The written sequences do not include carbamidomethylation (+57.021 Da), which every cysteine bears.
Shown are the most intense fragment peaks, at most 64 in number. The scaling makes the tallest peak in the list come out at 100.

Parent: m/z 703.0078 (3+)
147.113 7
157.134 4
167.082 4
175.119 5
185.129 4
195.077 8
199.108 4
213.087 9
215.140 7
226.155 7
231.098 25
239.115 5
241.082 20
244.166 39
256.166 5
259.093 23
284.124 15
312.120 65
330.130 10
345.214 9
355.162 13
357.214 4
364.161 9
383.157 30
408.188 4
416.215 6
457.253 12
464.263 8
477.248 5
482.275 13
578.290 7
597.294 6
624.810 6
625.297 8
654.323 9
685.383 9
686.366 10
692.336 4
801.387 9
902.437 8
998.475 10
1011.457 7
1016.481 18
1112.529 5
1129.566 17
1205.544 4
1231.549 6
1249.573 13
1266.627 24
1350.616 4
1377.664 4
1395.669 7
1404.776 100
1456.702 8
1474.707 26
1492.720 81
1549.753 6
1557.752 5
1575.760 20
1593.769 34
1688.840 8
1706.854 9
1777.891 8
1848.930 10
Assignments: 147.113 = y1 +K, 244.166 = y2 +P, 345.214 = y3 +T, 482.275 = y4 +H, 654.323 = y6 +GD, 801.387 = y7 +F, 902.437 = y8 +T, 1016.481 = y9 +N, 1129.566 = y10 +L, 1266.627 = y11 +H, 1395.669 = y12 +E, 1492.720 = y13 +P, 1593.769 = y14 +T, 1706.854 = y15 +L, 1777.891 = y16 +A, 1848.930 = y17 +A, 259.093 = b2 +EE, 330.130 = b3 +A, 226.155 = y2-H2O, 464.263 = y4-H2O, 998.475 = y9-H2O, 1112.529 = y10-NH3, 624.810 = y11-H2O++, 625.297 = y11-NH3++, 1377.664 = y12-H2O, 1474.707 = y13-H2O, 1575.760 = y14-H2O, 1688.840 = y15-H2O, 241.082 = b2-H2O, 312.120 = b3-H2O, 383.157 = b4-H2O, 231.098 = a2, 157.134 = internal AL-CO, 185.129 = internal AL, 199.108 = internal TP, 215.140 = internal LT, 239.115 = internal HT, 256.166 = internal AAL, 357.214 = internal AALT, 364.161 = internal PEH, 477.248 = internal PEHL, 692.336 = internal PEHLNT
Candidates, best first: {"EEAALTPEHLNTFGDHTPK": 0.99}
PTMs: none
Elemental formula: C92H139N25O32
Explained intensity: 71%
Bond coverage: 16 of 18
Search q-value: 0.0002
Protein: Phosphoenolpyruvate carboxykinase [GTP] (pckG, A0ABY3YZD8)
Protein positions: 575-593
Species: Streptomyces rimosus
Precursor neutral mass: 2106.002 Da

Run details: The origin of the sample is Streptomyces rimosus subsp. rimosus. enzyme=trypsin. What were the spectra measured on? Q Exactive HF. Fragments with a clear isotope pattern were recalculated as singly charged ions.